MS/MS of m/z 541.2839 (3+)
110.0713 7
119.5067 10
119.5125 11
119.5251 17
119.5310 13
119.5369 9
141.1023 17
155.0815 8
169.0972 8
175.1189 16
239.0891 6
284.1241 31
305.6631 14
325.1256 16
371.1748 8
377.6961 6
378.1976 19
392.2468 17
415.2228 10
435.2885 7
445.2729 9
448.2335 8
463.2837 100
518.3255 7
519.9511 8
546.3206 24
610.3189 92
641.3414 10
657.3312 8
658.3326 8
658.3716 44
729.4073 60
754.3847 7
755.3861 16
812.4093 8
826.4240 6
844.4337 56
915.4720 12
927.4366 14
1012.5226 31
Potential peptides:
1. [+304.2071]-SAM[+15.9949]PADAPLC[+57.0215]LR, probability 0.99
Mods: a TMTpro tag on the N-terminus, oxidation on M3 and carbamidomethylation on C10
Chemical formula: C62[13C]7H117N17[15N]2O21S2
Monoisotopic mass: 1620.8288 Da
Mass error: +0.6 ppm
Matched intensity: 72%
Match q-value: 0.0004
Protein match: Fibromodulin (FMOD, Q06828)
Position in protein: 358-369
Measured neutral mass: 1620.830 Da
Annotation: {"int. PA-CO": 141.1023, "int. PA": 169.0972, "y1": 175.1189, "int. PAD": 284.1241, "int. PLC[+57.0215]": 371.1748, "b1": 392.2468, "a2": 435.2885, "b2-H2O": 445.2729, "y3": 448.2335, "b2": 463.2837, "precursor-CH4SO+++": 519.9511, "b3-CH4SO": 546.3206, "b3": 610.3189, "y5-NH3": 641.3414, "y5": 658.3716, "y6": 729.4073, "y7-H2O": 826.4240, "y7": 844.4337, "y8": 915.4720, "y9": 1012.5226}

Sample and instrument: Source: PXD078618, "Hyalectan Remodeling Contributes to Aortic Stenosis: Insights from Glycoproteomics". The sample was prepared from Homo sapiens. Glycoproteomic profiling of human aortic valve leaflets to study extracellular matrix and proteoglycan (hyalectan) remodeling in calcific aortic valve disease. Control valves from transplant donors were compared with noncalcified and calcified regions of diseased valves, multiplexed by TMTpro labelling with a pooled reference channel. Experimental condition: material: aortic valve leaflet; extract: guanidine HCl extract, glycopeptide enriched (HILIC-Z); multiplexed groups: control valve, noncalcified and calcified regions of diseased valve, pooled reference. Digestion of the proteins employed trypsin. The instrument was Orbitrap Ascend, and the fragmentation method was HCD.